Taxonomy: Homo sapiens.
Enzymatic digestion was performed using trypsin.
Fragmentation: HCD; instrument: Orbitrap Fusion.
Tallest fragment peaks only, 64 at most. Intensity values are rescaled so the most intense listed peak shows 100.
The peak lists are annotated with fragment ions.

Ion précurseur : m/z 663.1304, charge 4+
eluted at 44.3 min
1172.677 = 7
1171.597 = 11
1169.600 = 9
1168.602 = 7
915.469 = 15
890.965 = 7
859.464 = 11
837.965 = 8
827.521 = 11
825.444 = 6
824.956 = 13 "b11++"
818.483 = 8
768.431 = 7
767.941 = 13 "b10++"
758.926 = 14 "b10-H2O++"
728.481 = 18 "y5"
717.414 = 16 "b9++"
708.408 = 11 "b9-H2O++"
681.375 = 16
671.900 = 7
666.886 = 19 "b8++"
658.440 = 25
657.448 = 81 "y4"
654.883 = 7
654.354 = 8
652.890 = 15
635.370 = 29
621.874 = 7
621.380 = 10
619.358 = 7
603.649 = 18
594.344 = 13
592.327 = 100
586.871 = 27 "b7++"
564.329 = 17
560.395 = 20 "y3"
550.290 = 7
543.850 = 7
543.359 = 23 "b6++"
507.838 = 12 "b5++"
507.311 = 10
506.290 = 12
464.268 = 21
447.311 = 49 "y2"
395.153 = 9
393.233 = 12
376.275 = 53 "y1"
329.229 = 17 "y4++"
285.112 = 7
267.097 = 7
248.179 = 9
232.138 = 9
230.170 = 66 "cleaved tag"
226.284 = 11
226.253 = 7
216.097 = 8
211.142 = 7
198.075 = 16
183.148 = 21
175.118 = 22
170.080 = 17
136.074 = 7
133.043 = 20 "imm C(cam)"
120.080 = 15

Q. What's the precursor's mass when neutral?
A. From (m/z − 1.00728) × 4 we get 2648.492 Da.

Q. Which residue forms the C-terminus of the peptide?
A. Lysine, symbol K.

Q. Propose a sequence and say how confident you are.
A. [+229.1629]-K[+229.1629]IISNASC[+57.0215]TTNC[+57.0215]LAPLAK[+229.1629]
Confidence: very high

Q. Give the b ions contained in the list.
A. b5, b6, b7, b8, b9, b10 and b11.

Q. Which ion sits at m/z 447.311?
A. m/z 447.311 is due to y2, that is, the last 2 residues (AK), charge 1+.